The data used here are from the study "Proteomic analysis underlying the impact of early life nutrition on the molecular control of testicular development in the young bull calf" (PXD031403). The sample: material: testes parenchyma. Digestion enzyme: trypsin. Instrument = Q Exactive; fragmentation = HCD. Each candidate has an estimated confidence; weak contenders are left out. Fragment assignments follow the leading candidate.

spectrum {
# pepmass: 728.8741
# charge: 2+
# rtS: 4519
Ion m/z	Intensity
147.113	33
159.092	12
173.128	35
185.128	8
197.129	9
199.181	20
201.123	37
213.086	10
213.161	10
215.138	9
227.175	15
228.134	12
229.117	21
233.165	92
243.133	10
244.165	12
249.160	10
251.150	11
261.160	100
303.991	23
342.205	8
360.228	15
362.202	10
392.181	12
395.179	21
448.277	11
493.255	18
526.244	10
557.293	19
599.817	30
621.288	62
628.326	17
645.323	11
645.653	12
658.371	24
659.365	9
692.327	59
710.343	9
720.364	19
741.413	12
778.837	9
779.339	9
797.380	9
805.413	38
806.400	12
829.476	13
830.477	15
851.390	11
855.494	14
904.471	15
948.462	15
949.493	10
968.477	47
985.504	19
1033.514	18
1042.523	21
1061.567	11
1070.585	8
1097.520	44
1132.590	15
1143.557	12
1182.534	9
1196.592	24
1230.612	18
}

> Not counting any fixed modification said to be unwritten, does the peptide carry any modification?
Yes. The peptide carries the following: oxidation on M9.

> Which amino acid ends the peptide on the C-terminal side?
That is lysine (K).

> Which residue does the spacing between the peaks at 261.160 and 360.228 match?
The distance between the peaks is 99.068, which fits the residue mass of valine (V), 99.068.

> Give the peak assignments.
147.11: y1 +K
621.29: y5
692.33: y6 +A
805.41: y7 +I
968.48: y8 +Y
1097.52: y9 +E
1196.59: y10 +V
261.16: b2 +FL
360.23: b3 +V
557.29: y5-CH4SO
628.33: y6-CH4SO
741.41: y7-CH4SO
1033.51: y9-CH4SO
1132.59: y10-CH4SO
233.17: a2
720.36: prec-NH3++
185.13: int IA
201.12: int VE-CO
213.16: int LV
229.12: int VE
392.18: int VEY

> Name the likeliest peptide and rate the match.
FLVEYIAPM[Oxidation]TEK
Est. probability: 99%

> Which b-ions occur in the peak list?
b2 and b3.